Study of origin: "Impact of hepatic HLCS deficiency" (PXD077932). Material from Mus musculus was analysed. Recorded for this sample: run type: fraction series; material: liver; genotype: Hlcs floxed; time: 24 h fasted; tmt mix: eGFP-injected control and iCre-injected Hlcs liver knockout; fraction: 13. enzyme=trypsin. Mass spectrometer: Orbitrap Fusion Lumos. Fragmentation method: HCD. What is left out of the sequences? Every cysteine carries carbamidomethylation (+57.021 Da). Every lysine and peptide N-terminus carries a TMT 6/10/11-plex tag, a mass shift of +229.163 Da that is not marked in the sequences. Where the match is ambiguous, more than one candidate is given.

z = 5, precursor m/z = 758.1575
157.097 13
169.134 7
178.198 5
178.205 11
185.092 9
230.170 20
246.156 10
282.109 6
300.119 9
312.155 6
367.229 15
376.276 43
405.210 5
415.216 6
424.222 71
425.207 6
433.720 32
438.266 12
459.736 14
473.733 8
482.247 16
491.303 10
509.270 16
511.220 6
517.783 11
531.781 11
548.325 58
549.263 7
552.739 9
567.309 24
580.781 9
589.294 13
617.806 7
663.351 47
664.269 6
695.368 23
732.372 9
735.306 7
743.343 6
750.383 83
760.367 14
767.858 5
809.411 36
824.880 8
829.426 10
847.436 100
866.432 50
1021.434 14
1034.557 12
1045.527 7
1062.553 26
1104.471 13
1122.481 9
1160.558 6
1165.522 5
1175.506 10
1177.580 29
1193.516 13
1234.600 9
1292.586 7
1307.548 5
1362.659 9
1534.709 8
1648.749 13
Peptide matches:
1) HAEQNGPVDGQGDNPGSQAAEHGADTAVPSDGDK, confident, 99%
Modifications: only the fixed ones; Chemical formula: C149[13C]8H242N46[15N]2O61; Precursor error: -0.2 ppm; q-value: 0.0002; Observed mass: 3785.751 Da; Residues whose order the peaks leave open: G12-D13, P15-T26, A27-V28
Ion assignments:
y1 376.276
y2 491.303
y2(2+) 246.156
y3 548.325
y4 663.351
y5 750.383
y6 847.436
y6(2+) 424.222
y8(2+) 509.270
b1 367.229
b2 438.266
b3 567.309
b4 695.368
b5 809.411
b5(2+) 405.210
b6 866.432
b6(2+) 433.720
b7(2+) 482.247
b8 1062.553
b8(2+) 531.781
b9 1177.580
b9(2+) 589.294
b10 1234.600
b10(2+) 617.806
b11 1362.659
b13 1534.709
b13(2+) 767.858
b14 1648.749
b14(2+) 824.880
y5-H2O 732.372
y6-H2O 829.426
y6-H2O(2+) 415.216
b6-NH3(2+) 425.207
b7-NH3(2+) 473.733
b8-NH3 1045.527
b9-NH3 1160.558
b9-NH3(2+) 580.781
a8 1034.557
int(PS-CO) 157.097
int(PS) 185.092
int(PSD-H2O) 282.109
int(PSD) 300.119
int(PVD) 312.155
whole tag 230.170